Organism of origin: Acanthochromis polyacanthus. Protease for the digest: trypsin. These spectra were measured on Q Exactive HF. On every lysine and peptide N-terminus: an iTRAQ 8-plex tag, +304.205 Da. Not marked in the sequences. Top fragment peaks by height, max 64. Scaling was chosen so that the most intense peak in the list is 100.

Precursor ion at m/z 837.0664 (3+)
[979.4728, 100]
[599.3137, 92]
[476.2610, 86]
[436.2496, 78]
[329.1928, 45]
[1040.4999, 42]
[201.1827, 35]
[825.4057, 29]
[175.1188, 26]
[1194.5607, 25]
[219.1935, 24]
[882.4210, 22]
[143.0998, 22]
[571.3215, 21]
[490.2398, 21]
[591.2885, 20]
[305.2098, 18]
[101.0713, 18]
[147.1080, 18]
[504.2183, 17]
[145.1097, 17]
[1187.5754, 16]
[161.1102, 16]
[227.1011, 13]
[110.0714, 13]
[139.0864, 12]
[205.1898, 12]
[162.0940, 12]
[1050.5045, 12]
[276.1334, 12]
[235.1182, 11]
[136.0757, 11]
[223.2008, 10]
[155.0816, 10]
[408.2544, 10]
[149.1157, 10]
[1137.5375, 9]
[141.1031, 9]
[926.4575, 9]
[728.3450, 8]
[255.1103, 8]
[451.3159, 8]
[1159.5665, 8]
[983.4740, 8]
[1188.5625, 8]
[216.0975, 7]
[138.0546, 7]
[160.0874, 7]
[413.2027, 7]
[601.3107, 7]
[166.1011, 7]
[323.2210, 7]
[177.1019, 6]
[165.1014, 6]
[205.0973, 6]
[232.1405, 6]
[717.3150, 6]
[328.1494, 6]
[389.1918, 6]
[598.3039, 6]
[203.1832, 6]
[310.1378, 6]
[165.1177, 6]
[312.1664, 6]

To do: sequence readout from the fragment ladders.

Given a precursor m/z of 837.0664 and a charge of 3+, the neutral mass equals 2508.177 Da.

With water plus a proton (19.018) as the starting point, the y ladder from the C-terminus reads:
y1 175.1188: +156.1010 = R
y2 232.1405: +57.0217 = G
y3 329.1928: +97.0523 = P
y4 476.2610: +147.0682 = F
y5 591.2885: +115.0275 = D
y6 728.3450: +137.0565 = H
y8 882.4210: +154.0760 = a mass that would fit G + P
y9 979.4728: +97.0518 = P
y10 1050.5045: +71.0317 = A
y11 1137.5375: +87.0330 = S
y12 1194.5607: +57.0232 = G
Final y -> MH+: 1314.62 = a gap, left open

b ladder, starting at 1.007 for a proton, read from the N-terminus:
b1 436.2496: +435.2423 = M with the terminal +304.21
b2 599.3137: +163.0641 = Y
b4 825.4057: +226.0920 = a mass that would fit E + P
b5 926.4575: +101.0518 = T
b6 983.4740: +57.0165 = G
b7 1040.4999: +57.0259 = G
b8 1187.5754: +147.0755 = F

b 1187.5754 plus y 1194.5607 differs from the neutral mass plus two protons by 128.06 = Q

So far the sequence reads MY<226.0920>TGGFQGSAP<154.0760>HDFPGR, with masses in place of the unread parts.

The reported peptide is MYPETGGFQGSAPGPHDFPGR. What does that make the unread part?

- PE: calculated 226.095, observed 226.0920
- GP: calculated 154.074, observed 154.0760
Peptide mass: 2508.180 Da (calculated).

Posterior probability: 99%
Peak identities: 101.0713 [imm. Q] | 110.0714 [imm. H] | 136.0757 [imm. Y] | 155.0816 [internal-PG] | 165.1014 [y3^2] | 175.1188 [y1] | 177.1019 [internal-GF-CO] | 205.0973 [internal-GF] | 216.0975 [internal-TGG] | 227.1011 [internal-PE] | 232.1405 [y2] | 235.1182 [internal-PH] | 276.1334 [internal-FQ] | 305.2098 [cleaved tag] | 310.1378 [internal-PET-H2O] | 312.1664 [y3-NH3] | 328.1494 [internal-PET] | 329.1928 [y3] | 389.1918 [internal-PGPH] | 408.2544 [a1] | 413.2027 [y7^2] | 436.2496 [b1] | 476.2610 [y4] | 490.2398 [y9^2] | 504.2183 [internal-PGPHD] | 571.3215 [a2] | 591.2885 [y5] | 599.3137 [b2] | 728.3450 [y6] | 825.4057 [b4] | 882.4210 [y8] | 926.4575 [b5] | 979.4728 [y9] | 983.4740 [b6] | 1040.4999 [b7] | 1050.5045 [y10] | 1137.5375 [y11] | 1159.5665 [a8] | 1187.5754 [b8] | 1194.5607 [y12]